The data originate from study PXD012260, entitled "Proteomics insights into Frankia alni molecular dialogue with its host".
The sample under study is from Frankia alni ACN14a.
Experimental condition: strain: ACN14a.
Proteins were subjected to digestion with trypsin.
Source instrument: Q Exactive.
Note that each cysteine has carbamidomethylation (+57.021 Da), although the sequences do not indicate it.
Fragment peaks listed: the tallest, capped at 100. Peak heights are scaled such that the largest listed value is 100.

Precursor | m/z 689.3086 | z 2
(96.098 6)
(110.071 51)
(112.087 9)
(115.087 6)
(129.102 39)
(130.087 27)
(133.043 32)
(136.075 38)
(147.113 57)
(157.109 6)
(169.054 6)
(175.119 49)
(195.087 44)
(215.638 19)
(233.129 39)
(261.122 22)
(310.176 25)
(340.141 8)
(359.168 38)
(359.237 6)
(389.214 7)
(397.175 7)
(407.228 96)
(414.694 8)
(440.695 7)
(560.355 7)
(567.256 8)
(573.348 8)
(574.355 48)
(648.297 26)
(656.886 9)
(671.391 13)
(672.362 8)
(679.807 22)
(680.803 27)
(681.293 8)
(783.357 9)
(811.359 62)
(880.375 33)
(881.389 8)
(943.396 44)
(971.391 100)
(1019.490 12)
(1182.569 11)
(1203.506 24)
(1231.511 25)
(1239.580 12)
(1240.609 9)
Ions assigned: 112.087 imm(R-NH3), 129.102 y1-H2O, 130.087 y1-NH3, 133.043 imm(C(cam)), 136.075 imm(Y), 147.113 y1, 233.129 int. PY-CO, 261.122 int. PY, 310.176 y2, 359.168 b3, 397.175 b7-H2O++, 407.228 y3, 567.256 y4, 648.297 b6, 680.803 prec-NH3++, 811.359 b7, 943.396 a8, 971.391 b8, 1203.506 y10-H2O, 1231.511 b10
Interpretation: RSDTTSYCPYK
Assignment confidence: 0.99
PTMs: only the fixed ones; Calculated mass: 1376.6031 Da; Bonds covered: 6 of 10; Precursor neutral mass: 1376.603 Da; Order not shown by the fragments: R1-D3, T4-S6